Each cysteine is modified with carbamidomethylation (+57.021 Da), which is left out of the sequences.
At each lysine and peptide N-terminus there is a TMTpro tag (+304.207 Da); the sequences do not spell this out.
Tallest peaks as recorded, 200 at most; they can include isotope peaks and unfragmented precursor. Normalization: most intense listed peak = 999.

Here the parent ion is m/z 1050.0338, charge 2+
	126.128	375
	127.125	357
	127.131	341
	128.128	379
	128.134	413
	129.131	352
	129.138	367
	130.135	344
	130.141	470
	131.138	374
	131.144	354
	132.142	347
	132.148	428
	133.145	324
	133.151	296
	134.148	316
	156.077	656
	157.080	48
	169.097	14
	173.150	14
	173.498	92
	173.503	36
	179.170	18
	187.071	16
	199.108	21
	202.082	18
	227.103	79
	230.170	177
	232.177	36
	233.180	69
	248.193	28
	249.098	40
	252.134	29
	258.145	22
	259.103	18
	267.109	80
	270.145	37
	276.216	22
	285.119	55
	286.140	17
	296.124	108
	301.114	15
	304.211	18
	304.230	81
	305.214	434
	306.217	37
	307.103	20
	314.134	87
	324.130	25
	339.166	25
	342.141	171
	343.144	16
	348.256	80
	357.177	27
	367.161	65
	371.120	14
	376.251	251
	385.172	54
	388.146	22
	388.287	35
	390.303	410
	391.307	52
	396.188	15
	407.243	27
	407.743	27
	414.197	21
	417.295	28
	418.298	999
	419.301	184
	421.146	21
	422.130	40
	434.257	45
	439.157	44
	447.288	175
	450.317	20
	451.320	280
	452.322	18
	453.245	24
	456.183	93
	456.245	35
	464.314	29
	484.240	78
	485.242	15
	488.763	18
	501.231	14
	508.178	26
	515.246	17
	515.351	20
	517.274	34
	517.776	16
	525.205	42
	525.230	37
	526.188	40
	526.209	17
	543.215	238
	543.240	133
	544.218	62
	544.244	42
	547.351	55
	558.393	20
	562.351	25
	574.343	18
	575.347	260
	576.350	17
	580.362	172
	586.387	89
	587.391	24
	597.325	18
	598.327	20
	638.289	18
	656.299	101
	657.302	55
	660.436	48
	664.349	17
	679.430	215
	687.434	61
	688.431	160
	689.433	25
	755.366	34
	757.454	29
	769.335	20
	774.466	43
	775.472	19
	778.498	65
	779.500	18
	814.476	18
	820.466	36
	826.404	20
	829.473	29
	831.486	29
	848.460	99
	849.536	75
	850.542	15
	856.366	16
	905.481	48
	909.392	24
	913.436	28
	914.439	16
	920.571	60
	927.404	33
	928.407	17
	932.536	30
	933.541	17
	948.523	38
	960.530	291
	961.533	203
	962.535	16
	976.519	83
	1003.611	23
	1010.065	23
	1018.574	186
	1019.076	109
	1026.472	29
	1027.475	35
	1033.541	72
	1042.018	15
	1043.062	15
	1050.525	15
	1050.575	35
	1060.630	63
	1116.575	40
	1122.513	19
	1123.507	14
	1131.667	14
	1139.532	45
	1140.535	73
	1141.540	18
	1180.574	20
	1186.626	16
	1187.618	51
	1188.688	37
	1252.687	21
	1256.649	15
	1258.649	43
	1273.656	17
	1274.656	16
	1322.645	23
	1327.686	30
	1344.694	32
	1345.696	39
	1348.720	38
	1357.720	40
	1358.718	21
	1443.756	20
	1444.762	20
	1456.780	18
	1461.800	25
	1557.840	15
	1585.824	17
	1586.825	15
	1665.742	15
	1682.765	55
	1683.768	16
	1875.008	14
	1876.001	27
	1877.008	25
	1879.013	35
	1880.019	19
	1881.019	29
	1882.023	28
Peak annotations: 156.077 y1 +H, 285.119 y2 +E, 342.141 y3 +G, 456.183 y4 +N, 543.215 y5 +S, 656.299 y6 +I, 755.366 y7 +V, 826.404 y8 +A, 913.436 y9 +S, 1139.532 y11 +PE, 418.298 b1 +L, 515.351 b2 +P, 586.387 b3 +A, 687.434 b4 +T, 774.466 b5 +S, 831.486 b6 +G, 960.530 b7 +E, 1186.626 b9 +PE, 1273.656 b10 +S, 1344.694 b11 +A, 1443.756 b12 +V, 267.109 y2-H2O, 324.130 y3-H2O, 439.157 y4-NH3, 525.205 y5-H2O, 526.188 y5-NH3, 638.289 y6-H2O, 1122.513 y11-NH3, 390.303 a1, 558.393 a3, 932.536 a7, 252.134 PAT-H2O internal, 258.145 SAV internal, 259.103 SNG internal, 270.145 PAT internal, 296.124 PES-H2O internal, 301.114 NGE internal, 314.134 PES internal, 357.177 PATS internal, 385.172 PESA internal, 388.146 SNGE internal, 414.197 PATSG internal, 484.240 PESAV internal, 543.240 PATSGE internal, 597.325 PESAVI internal, 305.214 whole tag, 126.128 reporter, 127.125 reporter, 127.131 reporter, 128.128 reporter, 128.134 reporter, 129.131 reporter, 129.138 reporter, 130.135 reporter, 130.141 reporter, 131.138 reporter, 131.144 reporter, 132.142 reporter, 132.148 reporter, 133.145 reporter, 133.151 reporter, 134.148 reporter, 157.080 y1+i, 306.217 whole tag+i, 343.144 y3+i, 391.307 a1+i, 419.301 b1+i, 485.242 PESAV internal+i, 526.209 y5-H2O+i, 544.218 y5+i, 544.244 PATSGE internal+i, 587.391 b3+i, 657.302 y6+i, 775.472 b5+i, 914.439 y9+i, 933.541 a7+i, 961.533 b7+i, 962.535 b7+2i, 1123.507 y11-NH3+i, 1274.656 b10+i, 1345.696 b11+i, 1444.762 b12+i
Candidate: LPATSGEPESAVISNGEH
ID confidence: 0.99
Alternatives: none in contention
Mods: only the fixed ones | Elemental formula: C83[13C]7H144N22[15N]2O33 | Monoisotopic mass: 2098.0503 Da | Backbone bonds with an ion: 16 of 17 | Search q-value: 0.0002 | From protein: Hydroxymethylglutaryl-CoA synthase, cytoplasmic (Hmgcs1, P17425) | Residues: 503-520 | Species: Rattus norvegicus | Order not fixed by the main ion series: P8-E9
Another precursor seems to contribute: AAQLCGAGM(ox)AAVVEK [z=2] - 447.288 b2, 451.320 y1, 575.347 b3, 580.362 y2, 679.430 y3, 688.431 b4, 778.498 y4, 848.460 b5, 849.536 y5, 905.481 b6, 920.571 y6, 976.519 b7, 1033.541 b8, 1180.574 b9, 1252.687 y10, 1322.645 b11

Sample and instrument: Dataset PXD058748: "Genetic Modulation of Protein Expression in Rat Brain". Biological source: Rattus norvegicus. The sample: material: whole brain. Protease used: trypsin. Peptides were fragmented with HCD and the spectra were recorded on Orbitrap Fusion.